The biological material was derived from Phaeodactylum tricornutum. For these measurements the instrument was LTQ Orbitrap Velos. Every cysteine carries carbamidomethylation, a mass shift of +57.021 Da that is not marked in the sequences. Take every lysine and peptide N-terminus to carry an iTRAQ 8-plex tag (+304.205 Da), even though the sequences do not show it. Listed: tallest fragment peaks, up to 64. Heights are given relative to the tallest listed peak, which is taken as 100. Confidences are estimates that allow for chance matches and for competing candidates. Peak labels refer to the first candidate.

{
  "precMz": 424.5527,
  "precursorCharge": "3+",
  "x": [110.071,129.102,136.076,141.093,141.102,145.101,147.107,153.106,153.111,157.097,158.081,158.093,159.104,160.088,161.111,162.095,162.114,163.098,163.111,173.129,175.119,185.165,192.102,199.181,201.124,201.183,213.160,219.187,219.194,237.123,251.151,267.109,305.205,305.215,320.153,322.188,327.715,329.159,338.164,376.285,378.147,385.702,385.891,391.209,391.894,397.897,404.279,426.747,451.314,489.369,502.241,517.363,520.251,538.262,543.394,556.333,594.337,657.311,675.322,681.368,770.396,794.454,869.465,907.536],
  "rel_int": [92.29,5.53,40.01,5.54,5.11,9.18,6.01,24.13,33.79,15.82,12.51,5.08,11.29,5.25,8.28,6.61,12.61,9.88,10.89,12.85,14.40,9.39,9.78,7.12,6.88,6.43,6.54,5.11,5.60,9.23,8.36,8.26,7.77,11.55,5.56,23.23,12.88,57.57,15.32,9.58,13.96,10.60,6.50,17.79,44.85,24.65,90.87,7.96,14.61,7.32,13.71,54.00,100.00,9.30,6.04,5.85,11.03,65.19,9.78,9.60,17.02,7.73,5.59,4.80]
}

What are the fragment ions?
y1 = 175.119, y2 = 322.188, y5(2+) = 378.147, b1 = 404.279, b2 = 517.363, b3(2+) = 327.715, y1-NH3 = 158.093, y3-H3PO4 = 391.209, y4-H3PO4 = 520.251, y5-H3PO4 = 657.311, y5-H3PO4(2+) = 329.159, y6-H3PO4 = 770.396, y6-H3PO4(2+) = 385.702, b5-H3PO4(2+) = 426.747, a1 = 376.285, a2 = 489.369, precursor-H3PO4(3+) = 391.894, LH internal = 251.151, HE internal = 267.109, imm. H = 110.071, whole tag = 305.215

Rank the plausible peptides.
VLHES[Phospho]FR
Match confidence: near certain

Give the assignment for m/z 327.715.
m/z 327.715 is b3(2+): the first 3 residues (VLH), charge 2+.

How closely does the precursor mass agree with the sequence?
The m/z should be 424.5532 in theory, so the error is -1.2 ppm.